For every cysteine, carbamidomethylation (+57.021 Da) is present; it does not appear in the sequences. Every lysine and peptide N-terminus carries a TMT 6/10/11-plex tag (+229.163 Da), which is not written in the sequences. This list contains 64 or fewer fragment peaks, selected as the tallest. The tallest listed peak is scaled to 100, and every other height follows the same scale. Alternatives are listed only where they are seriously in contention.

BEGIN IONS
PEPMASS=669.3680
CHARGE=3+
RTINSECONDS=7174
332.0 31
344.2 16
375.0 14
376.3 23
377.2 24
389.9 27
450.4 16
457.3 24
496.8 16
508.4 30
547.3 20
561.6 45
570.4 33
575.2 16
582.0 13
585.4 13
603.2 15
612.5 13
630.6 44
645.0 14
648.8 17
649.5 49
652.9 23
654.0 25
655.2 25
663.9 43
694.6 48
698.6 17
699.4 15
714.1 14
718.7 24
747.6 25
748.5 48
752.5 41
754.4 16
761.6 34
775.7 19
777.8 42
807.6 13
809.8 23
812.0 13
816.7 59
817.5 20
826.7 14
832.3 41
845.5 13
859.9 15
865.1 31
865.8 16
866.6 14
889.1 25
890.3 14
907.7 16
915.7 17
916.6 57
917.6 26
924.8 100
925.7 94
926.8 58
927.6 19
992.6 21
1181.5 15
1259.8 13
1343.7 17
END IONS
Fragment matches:
- y4^2, 389.9
- y6^2 +WE, 547.3
- y10^2, 775.7
- y11^2 +L, 832.3
- b1 +N, 344.2
- b3 +LL, 570.4
- b4 +Q, 698.6
- b5 +Q, 826.7
- b9, 1343.7
- b11^2 +MK, 916.6
- y7-H2O^2, 582.0
- b2 or b6^2, 457.3
Proposed peptide: NLLQQSWEDMKR
Estimated probability: 99%
Alternative assignments: none close
Molecular formula: C82[13C]8H146N22[15N]2O25S
Theoretical neutral mass: 2005.0821 Da
Explained intensity: 17%
Bonds covered: 9 of 11
Protein: Disks large homolog 5 (DLG5, Q8TDM6)
Species: Homo sapiens
Order taken from the database: W7-E8, M10-K11

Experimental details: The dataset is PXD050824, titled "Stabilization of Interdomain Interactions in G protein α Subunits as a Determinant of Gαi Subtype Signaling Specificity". Species of origin: Homo sapiens. Enzyme: trypsin. The fragmentation method was CID, and the measurements were made on Orbitrap Fusion. Fragment m/z values are accurate only to about 0.5.